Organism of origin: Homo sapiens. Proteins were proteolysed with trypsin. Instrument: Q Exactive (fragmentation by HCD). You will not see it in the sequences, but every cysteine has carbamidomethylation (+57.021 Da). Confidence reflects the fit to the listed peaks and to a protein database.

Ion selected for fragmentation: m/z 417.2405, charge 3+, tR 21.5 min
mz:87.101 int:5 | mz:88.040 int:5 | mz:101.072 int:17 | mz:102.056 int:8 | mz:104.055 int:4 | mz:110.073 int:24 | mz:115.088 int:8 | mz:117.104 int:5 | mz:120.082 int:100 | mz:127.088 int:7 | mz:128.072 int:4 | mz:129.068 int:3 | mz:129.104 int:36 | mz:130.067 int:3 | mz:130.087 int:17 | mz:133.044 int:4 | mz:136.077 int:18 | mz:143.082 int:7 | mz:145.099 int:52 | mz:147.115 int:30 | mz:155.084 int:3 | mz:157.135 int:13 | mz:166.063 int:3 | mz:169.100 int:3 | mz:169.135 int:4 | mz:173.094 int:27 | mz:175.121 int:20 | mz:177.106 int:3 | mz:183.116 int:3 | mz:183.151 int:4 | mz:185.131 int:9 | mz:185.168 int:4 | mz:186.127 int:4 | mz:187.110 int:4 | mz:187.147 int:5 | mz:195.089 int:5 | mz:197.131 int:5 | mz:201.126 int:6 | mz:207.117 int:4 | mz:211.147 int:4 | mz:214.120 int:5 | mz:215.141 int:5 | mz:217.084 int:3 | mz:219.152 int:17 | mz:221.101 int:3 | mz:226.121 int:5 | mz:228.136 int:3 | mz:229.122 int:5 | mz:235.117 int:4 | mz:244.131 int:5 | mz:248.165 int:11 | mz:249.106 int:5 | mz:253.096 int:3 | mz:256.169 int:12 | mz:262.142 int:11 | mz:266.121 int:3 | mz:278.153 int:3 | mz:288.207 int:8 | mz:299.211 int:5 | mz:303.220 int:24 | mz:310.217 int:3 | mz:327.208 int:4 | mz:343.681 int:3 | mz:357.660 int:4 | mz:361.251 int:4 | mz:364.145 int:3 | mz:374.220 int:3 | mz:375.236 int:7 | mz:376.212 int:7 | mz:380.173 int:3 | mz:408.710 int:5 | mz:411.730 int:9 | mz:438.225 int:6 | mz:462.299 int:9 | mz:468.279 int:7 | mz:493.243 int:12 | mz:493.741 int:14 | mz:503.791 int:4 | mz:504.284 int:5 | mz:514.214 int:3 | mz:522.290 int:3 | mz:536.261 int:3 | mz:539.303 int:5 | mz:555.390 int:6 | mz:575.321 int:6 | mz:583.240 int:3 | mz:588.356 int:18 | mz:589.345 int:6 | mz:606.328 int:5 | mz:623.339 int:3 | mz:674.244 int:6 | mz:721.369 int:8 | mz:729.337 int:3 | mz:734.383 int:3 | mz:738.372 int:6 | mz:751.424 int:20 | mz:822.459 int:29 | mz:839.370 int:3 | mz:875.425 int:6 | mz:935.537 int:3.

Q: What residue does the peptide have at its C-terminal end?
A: R (arginine).

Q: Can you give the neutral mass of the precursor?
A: With 1.00728 as the proton mass, (m/z − 1.00728) × 3 = 1248.700 Da.

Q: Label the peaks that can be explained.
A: y1 +R at 175.121; y2 +K at 303.220; y5 +GLD at 588.356; y6 +Y at 751.424; y6(2+) at 376.212; y7 +A at 822.459; y7(2+) at 411.730; y8 +I at 935.537; y8(2+) at 468.279; y9(2+) +A at 503.791; y10(2+) +A at 539.303; b2 +TA at 173.094; b3 +A at 244.131; y6-NH3 at 734.383; b2-H2O at 155.084; b3-H2O at 226.121; a2 at 145.099; AAA internal at 214.120; AAI internal at 256.169; AAAI internal at 327.208; imm D at 88.040; imm Y at 136.077

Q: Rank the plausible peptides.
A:
#1 TAAAIAYGLDKR (99%)